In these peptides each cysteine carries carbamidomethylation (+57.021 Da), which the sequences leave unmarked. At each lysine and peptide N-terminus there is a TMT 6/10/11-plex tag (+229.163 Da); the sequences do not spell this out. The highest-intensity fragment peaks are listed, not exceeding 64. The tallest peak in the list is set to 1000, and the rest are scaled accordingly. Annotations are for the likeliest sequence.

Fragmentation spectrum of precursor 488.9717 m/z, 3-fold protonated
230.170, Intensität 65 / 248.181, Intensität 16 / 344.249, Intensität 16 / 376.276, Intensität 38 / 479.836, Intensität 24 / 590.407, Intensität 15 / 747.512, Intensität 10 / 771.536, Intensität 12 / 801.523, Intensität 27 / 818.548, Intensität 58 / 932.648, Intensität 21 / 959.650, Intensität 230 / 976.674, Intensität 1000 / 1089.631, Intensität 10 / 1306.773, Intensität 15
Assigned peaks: 376.28 y1 +K, 1089.63 b6, 230.17 whole tag
Assignment: KNATTDK, low, 60%

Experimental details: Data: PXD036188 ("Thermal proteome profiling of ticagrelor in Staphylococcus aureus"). Sample source (organism): Staphylococcus aureus. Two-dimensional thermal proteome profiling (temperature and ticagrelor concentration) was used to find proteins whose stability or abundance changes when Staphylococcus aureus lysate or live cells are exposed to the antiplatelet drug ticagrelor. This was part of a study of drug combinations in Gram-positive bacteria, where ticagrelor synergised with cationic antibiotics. Sample details: tmt mix: ticagrelor doses and temperatures (2D thermal proteome profiling). Digestion protease: trypsin. Instrument | Q Exactive.